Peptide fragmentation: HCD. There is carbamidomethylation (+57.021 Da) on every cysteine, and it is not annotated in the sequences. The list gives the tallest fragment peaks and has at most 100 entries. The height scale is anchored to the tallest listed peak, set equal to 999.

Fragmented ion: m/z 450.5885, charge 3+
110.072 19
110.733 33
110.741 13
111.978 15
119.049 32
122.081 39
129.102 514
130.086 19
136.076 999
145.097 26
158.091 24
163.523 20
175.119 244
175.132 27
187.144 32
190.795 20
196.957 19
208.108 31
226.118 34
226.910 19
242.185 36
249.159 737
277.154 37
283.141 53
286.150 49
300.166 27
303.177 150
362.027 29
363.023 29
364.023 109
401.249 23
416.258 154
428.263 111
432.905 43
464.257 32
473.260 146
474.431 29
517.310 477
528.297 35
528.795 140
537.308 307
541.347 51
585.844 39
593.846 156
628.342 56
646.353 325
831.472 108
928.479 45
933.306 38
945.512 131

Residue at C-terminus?
Arginine, i.e. R.

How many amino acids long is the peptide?
The peptide is 11 residues long.

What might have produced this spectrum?
YLKNGKETLQR 0.99

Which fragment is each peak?
immonium Y 136.08
y1-17 158.09
y1 175.12
int LK 242.19
a2 249.16
b2 277.15
y2-17 286.15
int KNG 300.17
y2 303.18
y3 416.26
int KNGK 428.26
y8-18^2 464.26
y8^2 473.26
y4 517.31
y9-18^2 528.30
y9-17^2 528.80
y9^2 537.31
y10^2 593.85
y5-18 628.34
y5 646.35
y7 831.47
y8-17 928.48
y8 945.51

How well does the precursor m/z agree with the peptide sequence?
The m/z should be 450.5894 in theory, so the error is -1.9 ppm.

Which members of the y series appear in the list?
y1, y2, y3, y4, y5, y7, y8, y9 and y10.